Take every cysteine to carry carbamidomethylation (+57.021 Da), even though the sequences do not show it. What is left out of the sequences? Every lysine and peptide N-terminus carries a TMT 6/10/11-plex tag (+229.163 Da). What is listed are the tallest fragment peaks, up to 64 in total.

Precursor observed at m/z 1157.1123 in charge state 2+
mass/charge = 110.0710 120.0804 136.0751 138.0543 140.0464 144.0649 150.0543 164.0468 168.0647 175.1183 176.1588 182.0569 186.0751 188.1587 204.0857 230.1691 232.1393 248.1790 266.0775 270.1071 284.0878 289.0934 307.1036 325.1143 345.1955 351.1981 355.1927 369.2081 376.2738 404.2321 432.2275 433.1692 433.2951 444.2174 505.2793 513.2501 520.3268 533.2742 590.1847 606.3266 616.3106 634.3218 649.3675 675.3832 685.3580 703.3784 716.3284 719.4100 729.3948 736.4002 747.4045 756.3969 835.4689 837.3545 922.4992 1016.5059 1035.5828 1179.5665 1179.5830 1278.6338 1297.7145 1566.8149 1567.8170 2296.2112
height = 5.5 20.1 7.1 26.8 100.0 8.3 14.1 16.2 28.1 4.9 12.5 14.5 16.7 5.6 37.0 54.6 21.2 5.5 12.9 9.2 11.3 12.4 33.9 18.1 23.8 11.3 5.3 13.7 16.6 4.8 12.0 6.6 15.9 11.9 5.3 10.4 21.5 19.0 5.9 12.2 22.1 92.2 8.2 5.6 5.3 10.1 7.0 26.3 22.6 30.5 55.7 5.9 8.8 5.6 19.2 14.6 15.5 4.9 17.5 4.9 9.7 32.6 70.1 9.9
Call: DSTTIPGDYVLSVSESGK
Certainty: 99%
Molecular formula: C95[13C]8H167N21[15N]2O36
Calculated mass: 2312.2153 Da
Precursor mass error: -2.3 ppm
Intensity explained: 48%
Cleavages seen: 15 of 17
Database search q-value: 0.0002
From protein: Crk-like protein (NEMVEDRAFT_v1g233027, A7SCW1)
Residues: 35-52
Species: Nematostella vectensis
Order not shown by the fragments: P6-D8
Marked peaks: [(136.0751, "imm. Y"), (230.1691, "tag ion"), (270.1071, "internal-PGD"), (345.1955, "b1"), (376.2738, "y1"), (404.2321, "a2"), (432.2275, "b2"), (433.1692, "internal-PGDY"), (433.2951, "y2"), (505.2793, "a3"), (520.3268, "y3"), (533.2742, "b3"), (606.3266, "a4"), (616.3106, "b4-H2O"), (634.3218, "b4"), (649.3675, "y4"), (719.4100, "a5"), (729.3948, "b5-H2O"), (736.4002, "y5"), (747.4045, "b5"), (835.4689, "y6"), (922.4992, "y7"), (1016.5059, "b8"), (1035.5828, "y8"), (1179.5665, "b9"), (1278.6338, "b10"), (1297.7145, "y10"), (1566.8149, "y13")]

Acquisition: Species sampled: Nematostella vectensis. Sample details: material: decellularized mesoglea (extracellular matrix). Proteolysis: trypsin. Spectra were acquired on Q Exactive.